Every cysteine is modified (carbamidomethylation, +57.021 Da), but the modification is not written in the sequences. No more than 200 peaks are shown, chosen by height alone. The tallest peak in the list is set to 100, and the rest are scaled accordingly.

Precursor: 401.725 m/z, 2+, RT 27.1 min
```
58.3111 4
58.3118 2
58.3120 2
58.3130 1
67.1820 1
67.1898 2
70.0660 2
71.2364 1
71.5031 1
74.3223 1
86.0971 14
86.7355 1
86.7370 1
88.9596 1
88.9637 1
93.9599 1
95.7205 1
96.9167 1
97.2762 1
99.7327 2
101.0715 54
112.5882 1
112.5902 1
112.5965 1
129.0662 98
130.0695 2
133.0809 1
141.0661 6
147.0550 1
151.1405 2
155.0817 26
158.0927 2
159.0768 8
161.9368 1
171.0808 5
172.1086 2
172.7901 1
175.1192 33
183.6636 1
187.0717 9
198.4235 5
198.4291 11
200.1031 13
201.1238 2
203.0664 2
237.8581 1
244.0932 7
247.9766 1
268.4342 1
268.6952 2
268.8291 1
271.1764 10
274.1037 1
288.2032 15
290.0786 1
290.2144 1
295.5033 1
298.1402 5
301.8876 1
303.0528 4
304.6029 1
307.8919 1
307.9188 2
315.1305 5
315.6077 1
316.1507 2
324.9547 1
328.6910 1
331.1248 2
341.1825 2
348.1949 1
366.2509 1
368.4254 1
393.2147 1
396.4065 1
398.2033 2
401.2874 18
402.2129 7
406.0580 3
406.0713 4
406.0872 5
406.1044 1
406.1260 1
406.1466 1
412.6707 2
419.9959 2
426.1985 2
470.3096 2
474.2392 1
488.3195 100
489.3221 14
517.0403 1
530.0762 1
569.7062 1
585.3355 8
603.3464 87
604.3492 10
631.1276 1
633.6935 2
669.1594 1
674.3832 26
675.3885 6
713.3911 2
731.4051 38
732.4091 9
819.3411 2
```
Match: AGADSLLR (prob. 99%)
Formula: C33H59N11O12; Explained intensity: 77%; Backbone bonds with an ion: 6 of 7; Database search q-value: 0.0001; Source protein: NF-kappa-B inhibitor epsilon (NFKBIE, O00221); Location: 459-466; Observed mass: 801.435 Da
Fragment matches:
imm. L/I: 86.10
a2: 101.07
b2: 129.07
b2 M+1: 130.07
y1-17: 158.09
internal AD-28: 159.08
a3: 172.11
y1: 175.12
internal AD: 187.07
b3: 200.10
internal SL: 201.12
internal DS: 203.07
internal GAD: 244.09
y2-17: 271.18
internal ADS: 274.10
y2: 288.20
internal DSL-18: 298.14
b4: 315.13
internal DSL: 316.15
y6-18(2+): 328.69
internal GADS: 331.12
p-17(2+): 393.21
y4-18: 470.31
y4: 488.32
y4 M+1: 489.32
y5-18: 585.34
y5: 603.35
y5 M+1: 604.35
y6: 674.38
y6 M+1: 675.39
y7-18: 713.39
y7: 731.41
y7 M+1: 732.41

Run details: Origin (species): Homo sapiens. Experimental condition: strain: U2OS expressing HA-RelA; material: HA-RelA immunoprecipitate from cell lysate; genotype: stable HA-RelA expression; extract: TiO2 phosphopeptide enrichment; medium: DMEM with 10% fetal bovine serum. Digestion was done with trypsin. MS2 spectra: CID, acquired on Q Exactive HF.